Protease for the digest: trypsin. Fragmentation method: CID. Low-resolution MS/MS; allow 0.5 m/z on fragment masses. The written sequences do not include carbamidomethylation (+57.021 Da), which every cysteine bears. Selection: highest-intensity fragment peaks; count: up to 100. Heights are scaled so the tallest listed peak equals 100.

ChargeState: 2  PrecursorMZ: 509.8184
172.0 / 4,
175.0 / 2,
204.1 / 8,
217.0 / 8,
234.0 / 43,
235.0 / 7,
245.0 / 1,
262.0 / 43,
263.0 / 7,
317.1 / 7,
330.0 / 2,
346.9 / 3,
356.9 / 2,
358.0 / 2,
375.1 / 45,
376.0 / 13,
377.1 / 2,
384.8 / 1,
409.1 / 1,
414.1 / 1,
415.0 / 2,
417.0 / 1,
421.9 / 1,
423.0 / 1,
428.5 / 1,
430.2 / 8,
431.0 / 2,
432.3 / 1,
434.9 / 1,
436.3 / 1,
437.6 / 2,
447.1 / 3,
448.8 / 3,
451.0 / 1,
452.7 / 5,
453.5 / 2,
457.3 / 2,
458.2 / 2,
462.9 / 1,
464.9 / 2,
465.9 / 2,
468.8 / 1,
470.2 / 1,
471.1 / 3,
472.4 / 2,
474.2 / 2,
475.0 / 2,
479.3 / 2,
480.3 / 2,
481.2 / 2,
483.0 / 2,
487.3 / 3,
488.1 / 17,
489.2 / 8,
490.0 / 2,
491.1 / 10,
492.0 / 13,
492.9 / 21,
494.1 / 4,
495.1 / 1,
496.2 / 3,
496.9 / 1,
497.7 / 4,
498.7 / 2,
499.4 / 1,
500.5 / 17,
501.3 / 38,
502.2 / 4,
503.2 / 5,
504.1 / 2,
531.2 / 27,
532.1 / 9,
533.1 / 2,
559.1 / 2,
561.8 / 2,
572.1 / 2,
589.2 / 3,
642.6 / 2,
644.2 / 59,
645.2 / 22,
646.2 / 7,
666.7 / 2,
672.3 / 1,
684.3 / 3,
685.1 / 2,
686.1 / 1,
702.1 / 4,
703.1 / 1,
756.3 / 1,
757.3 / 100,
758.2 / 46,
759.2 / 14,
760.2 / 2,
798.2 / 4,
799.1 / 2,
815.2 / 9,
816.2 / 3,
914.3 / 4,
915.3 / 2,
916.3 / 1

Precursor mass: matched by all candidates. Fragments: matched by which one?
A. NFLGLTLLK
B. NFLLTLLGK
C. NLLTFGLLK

Result: B, NFLLTLLGK.

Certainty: near certain
Annotation:
- y(7), 757.3
- y(6), 644.2
- y(7) isotope, 758.2
- b(3), 375.1
- a(2), 234.0
- b(2), 262.0
- y(5), 531.2
- y(6) isotope, 645.2
- b(4), 488.1
- p-H2O++, 500.5
- b(3) isotope, 376.0
- y(5) isotope, 532.1
- b(7), 815.2
- y(4), 430.2
- y(2), 204.1
- y(3), 317.1
- b(5), 589.2
- b(7) isotope, 816.2
- b(6)-H2O, 684.3
- b(4)-NH3, 471.1
- y(4) isotope, 431.0
- b(3)-NH3, 358.0
- b(5)-NH3, 572.1